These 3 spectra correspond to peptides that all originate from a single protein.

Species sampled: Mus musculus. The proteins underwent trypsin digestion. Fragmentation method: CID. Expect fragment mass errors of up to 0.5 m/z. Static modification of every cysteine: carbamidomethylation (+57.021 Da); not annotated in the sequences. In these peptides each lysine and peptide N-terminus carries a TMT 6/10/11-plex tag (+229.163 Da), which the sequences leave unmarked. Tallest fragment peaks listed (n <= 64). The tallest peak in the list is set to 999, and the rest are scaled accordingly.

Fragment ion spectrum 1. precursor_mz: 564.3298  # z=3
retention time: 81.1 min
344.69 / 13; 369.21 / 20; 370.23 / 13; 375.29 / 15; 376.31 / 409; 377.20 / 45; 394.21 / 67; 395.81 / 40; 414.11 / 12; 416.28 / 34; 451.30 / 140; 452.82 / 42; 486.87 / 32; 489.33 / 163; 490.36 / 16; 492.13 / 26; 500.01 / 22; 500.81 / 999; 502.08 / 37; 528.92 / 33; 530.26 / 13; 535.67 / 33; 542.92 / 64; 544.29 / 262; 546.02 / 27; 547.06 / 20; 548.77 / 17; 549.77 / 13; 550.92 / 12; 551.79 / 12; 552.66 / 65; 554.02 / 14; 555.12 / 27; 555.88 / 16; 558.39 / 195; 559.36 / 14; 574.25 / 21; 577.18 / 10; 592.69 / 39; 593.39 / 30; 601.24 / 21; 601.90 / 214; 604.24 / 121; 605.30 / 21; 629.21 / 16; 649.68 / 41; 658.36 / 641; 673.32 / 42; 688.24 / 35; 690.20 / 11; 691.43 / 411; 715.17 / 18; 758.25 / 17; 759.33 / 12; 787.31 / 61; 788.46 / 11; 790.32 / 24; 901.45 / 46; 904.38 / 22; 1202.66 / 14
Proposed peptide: STGVNVNVSDLK
Reliability: 99%
Assignments:
| m/z | ion |
|---|---|
| 500.81 | b8++ |
| 658.36 | b11++ |
| 691.43 | y4 |
| 376.31 | y1 |
| 544.29 | b9++ |
| 601.90 | b10++ |
| 558.39 | p-H2O+++ |
| 489.33 | y2 |
| 451.30 | b7++ |
| 604.24 | y3 |
| 394.21 | b6++ |
| 787.31 | b6 |
| 901.45 | b7 |
| 377.20 | y1 iso1 |
| 452.82 | y6++ |
| 673.32 | y4-H2O |
| 395.81 | y5++ |
| 688.24 | b5 |
| 790.32 | y5 |
| 904.38 | y6 |
| 605.30 | y3 iso1 |
| 574.25 | b4 |
| 490.36 | y2 iso1 |
| 788.46 | b6 iso1 |

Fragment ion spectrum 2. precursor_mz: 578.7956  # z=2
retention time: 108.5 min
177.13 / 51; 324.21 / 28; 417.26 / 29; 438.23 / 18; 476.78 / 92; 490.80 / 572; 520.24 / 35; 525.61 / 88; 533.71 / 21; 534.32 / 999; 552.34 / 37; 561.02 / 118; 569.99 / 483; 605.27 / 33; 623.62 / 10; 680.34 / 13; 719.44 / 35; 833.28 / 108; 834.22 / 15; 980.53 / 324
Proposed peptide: DFLNNFSA
Reliability: 99%
Assignments:
| m/z | ion |
|---|---|
| 569.99 | p-H2O++ |
| 980.53 | b6 |
| 833.28 | b5 |
| 177.13 | y2 |
| 552.34 | y5 |
| 719.44 | b4 |
| 605.27 | b3 |
| 324.21 | y3 |
| 438.23 | y4 |
| 834.22 | b5 iso1 |

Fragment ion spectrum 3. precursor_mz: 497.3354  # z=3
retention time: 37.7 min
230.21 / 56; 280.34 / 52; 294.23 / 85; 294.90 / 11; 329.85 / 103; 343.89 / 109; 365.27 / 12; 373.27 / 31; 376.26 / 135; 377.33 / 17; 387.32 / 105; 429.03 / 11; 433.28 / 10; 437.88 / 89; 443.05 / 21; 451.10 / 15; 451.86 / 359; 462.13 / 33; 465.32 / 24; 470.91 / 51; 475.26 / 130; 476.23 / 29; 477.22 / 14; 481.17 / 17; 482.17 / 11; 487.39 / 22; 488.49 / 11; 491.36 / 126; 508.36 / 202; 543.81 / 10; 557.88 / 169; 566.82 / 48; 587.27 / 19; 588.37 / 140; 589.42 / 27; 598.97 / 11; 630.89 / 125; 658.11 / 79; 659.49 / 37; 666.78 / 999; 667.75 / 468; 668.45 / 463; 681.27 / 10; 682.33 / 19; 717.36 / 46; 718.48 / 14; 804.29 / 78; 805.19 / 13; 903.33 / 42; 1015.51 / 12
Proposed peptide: KVSELVK
Reliability: 99%
Assignments:
| m/z | ion |
|---|---|
| 668.45 | b2-H2O |
| 451.86 | b4++ |
| 508.36 | b5++ |
| 557.88 | b6++ |
| 588.37 | y3 |
| 376.26 | y1 |
| 475.26 | y2 |
| 491.36 | p-H2O+++ |
| 343.89 | b2++ |
| 387.32 | b3++ |
| 294.23 | b1++ |
| 804.29 | y5 |
| 717.36 | y4 |
| 476.23 | y2 iso1 |
| 589.42 | y3 iso1 |
| 377.33 | y1 iso1 |
| 718.48 | y4 iso1 |
| 805.19 | y5 iso1 |

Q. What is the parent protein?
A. Lysophospholipase D GDPD1 (Gdpd1, Q9CRY7).

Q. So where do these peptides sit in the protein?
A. STGVNVNVSDLK (94-105), KVSELVK (162-168), DFLNNFSA (307-314).

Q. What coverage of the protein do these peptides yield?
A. Coverage: 27 of 314 residues, 9%.